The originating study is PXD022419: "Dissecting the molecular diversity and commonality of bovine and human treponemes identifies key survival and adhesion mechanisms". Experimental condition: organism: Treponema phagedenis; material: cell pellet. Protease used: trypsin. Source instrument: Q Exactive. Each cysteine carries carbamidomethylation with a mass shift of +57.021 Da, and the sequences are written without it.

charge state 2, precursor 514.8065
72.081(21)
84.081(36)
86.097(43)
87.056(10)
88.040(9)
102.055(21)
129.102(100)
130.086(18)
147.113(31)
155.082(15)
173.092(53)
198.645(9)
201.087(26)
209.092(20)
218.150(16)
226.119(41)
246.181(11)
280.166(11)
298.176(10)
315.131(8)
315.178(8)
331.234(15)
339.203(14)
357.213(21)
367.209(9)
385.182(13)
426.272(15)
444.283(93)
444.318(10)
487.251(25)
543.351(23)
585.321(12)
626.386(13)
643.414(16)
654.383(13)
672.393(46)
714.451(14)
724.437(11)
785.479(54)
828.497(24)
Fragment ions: 129.102: y1-H2O, 444.283: y4, 785.479: y7, 672.393: y6, 86.097: Imm-L/I, 226.119: b2-H2O, 84.081: Imm-K-NH3, 147.113: y1, 543.351: y5, 102.055: Imm-E, 72.081: Imm-V, 357.213: b3, 130.086: y1-NH3, 426.272: y4-H2O, 339.203: b3-H2O, 654.383: y6-H2O, 585.321: b5, 246.181: y2, 280.166: internal-VPT-H2O, 298.176: internal-VPT, 88.040: a1
Leading candidate: DKIEVPTVK
Conf.: almost certain, 99%
Modifications: none | Precursor error: +6.9 ppm | Backbone bonds with an ion: 6 of 8 | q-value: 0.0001 | Precursor neutral mass: 1027.598 Da | Stretches of unproven order: D1-K2, P6-T7
Looks chimeric with: AENAQALLAK (2+), giving 201.087: b2, 218.150: y2, 315.131: b3, 331.234: y3, 444.318: y4, 643.414: y6, 714.451: y7, 828.497: y8